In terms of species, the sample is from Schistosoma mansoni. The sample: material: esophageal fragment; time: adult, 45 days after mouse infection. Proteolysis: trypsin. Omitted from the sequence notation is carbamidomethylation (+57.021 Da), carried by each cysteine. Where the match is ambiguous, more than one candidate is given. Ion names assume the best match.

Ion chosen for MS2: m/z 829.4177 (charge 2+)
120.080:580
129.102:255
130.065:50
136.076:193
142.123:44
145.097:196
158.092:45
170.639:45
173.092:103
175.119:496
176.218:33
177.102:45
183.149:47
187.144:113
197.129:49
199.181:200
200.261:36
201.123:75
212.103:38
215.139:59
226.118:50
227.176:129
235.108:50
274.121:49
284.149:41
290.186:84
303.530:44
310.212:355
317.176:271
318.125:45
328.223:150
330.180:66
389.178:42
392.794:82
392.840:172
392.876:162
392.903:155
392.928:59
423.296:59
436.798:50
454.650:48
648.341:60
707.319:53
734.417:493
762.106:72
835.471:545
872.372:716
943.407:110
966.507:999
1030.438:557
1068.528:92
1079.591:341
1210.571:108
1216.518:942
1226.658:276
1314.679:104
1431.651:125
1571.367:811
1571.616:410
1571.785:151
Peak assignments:
175.119  y1
734.417  y6
835.471  y7
966.507  y8
1079.591  y9
1226.658  y10
173.092  b2
158.092  y1-NH3
648.341  y11-H2O^2
212.103  b3-H2O
145.097  a2
120.080  immonium F
136.076  immonium Y
Ranked matches:
* TAGDSFLMTPYVVTR	0.99
Modifications: none | Molecular formula: C74H116N18O23S | Share of listed intensity explained: 37% | Neutral mass: 1656.821 Da